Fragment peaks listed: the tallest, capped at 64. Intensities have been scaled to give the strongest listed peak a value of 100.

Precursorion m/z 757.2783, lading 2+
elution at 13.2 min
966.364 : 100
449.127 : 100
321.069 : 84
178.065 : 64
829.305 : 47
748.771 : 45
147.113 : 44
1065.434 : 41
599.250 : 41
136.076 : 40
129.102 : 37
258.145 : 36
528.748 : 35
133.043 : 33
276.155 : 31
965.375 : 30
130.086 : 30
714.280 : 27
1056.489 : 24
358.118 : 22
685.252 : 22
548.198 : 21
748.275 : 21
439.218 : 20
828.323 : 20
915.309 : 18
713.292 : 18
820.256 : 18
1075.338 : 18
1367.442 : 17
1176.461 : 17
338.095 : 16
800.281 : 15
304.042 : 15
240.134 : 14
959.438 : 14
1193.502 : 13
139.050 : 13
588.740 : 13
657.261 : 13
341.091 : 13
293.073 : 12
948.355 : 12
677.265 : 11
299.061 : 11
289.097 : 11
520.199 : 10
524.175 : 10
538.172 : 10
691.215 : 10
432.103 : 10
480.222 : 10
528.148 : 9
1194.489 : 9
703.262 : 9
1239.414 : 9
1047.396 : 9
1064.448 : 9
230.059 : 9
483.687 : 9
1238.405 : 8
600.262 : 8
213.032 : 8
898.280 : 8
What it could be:
1) C(cam)C(cam)QVHDN(deam)C(cam)YEK (99%)
Modified residues: carbamidomethylation on C1, carbamidomethylation on C2, deamidation on N7 and carbamidomethylation on C8
Precursor mass error: -0.8 ppm
Cleavages seen: 10 of 10
Neutral mass: 1512.542 Da
Annotation: 966.364 is y7, 449.127 is b3, 321.069 is b2, 829.305 is y6, 748.771 is precursor-NH3^2, 147.113 is y1, 1065.434 is y8, 599.250 is y4, 136.076 is immonium Y, 129.102 is y1-H2O, 258.145 is y2-H2O, 133.043 is a1, 276.155 is y2, 130.086 is y1-NH3, 714.280 is y5, 685.252 is b5, 548.198 is b4, 748.275 is precursor-H2O^2, 439.218 is y3, 915.309 is b7, 1075.338 is b8, 1367.442 is b10, 1176.461 is y9-NH3, 800.281 is b6, 1193.502 is y9, 588.740 is y9-NH3^2, 657.261 is a5, 293.073 is a2, 948.355 is y7-H2O, 677.265 is y10^2, 289.097 is internal C(cam)Q, 520.199 is a4, 538.172 is b8^2, 432.103 is b3-NH3, 480.222 is internal QVHD, 528.148 is internal HDN(deam)C(cam), 1239.414 is b9 isotope, 483.687 is y7^2, 1238.405 is b9, 898.280 is b7-NH3

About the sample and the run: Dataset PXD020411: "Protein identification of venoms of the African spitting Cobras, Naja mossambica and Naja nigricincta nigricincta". The study's record names Naja mossambica and Naja nigricincta nigricincta. Venom separated by SDS-PAGE (silver-stained or unstained) and in-gel trypsin digested, or acetonitrile-precipitated supernatant analysed undigested or in-solution digested; nano-LC C18 (15 cm) on Q Exactive / Q Exactive HF, DDA with repeated runs using exclusion lists. Experimental condition: material: venom; extract: unstained SDS-PAGE, in-gel trypsin digestion; method: DDA re-run with precursor exclusion list. Proteolysis was carried out with trypsin.